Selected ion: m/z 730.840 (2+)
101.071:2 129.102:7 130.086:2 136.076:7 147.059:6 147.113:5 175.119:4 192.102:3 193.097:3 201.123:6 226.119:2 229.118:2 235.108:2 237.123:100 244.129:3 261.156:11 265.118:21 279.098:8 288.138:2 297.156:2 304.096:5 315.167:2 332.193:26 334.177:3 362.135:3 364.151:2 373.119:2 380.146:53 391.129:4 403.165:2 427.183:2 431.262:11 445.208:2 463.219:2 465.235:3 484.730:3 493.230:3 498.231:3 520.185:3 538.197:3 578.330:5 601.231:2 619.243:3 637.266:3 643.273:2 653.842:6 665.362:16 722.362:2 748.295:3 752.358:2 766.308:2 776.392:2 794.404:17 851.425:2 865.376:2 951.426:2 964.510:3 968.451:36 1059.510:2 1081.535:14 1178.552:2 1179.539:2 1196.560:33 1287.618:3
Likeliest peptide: TYDLC[+71.0371]ESFVANK - probable
Modified residues: propionamide on C5 | Chemical formula: C64H97N15O22S | Calculated mass: 1459.6653 Da | Explained intensity: 87% | Bond coverage: 10 of 11
Explained peaks: 237.123 = a2 | 380.146 = b3 | 968.451 = y8 | 1196.560 = y10 | 332.193 = y3 | 265.118 = b2 | 794.404 = y7 | 665.362 = y6 | 1081.535 = y9 | 261.156 = y2 | 431.262 = y4 | 279.098 = int(YD) | 136.076 = Y immonium | 129.102 = y1-H2O | 201.123 = int(DL-CO) | 147.113 = y1 | 578.330 = y5 | 304.096 = int(C[+71.0371]E) | 391.129 = int(C[+71.0371]ES) | 493.230 = b4 | 362.135 = b3-H2O | 244.129 = y2-NH3 | 465.235 = a4 | 484.730 = y8²⁺ | 538.197 = int(C[+71.0371]ESF) | 334.177 = int(SFV) | 1179.539 = y10-NH3 | 951.426 = y8-NH3 | 776.392 = y7-H2O | 229.118 = int(DL) | 315.167 = y3-NH3 | 403.165 = int(DLC[+71.0371]) | 130.086 = y1-NH3 | 288.138 = int(LC[+71.0371]) | 373.119 = int(C[+71.0371]ES-H2O) | 364.151 = int(ESF) | 235.108 = int(SF) | 1178.552 = y10-H2O | 463.219 = int(ESFV)

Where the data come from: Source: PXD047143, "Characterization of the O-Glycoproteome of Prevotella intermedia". Species of origin: Prevotella intermedia ATCC 25611 = DSM 20706. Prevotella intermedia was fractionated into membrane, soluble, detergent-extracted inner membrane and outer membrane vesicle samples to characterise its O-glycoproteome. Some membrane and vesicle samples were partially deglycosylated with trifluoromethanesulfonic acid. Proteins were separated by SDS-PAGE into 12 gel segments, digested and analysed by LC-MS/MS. Cells lysed and fractionated; SDS-PAGE into 12 gel segments, in-gel trypsin digestion; Dionex UHPLC with Orbitrap Fusion Lumos, FAIMS, HCD/CID/ETD/EThcD. Sample conditions: strain: ATCC 25611. The peptides come from proteins digested with trypsin. Instrument of acquisition: Orbitrap Fusion Lumos.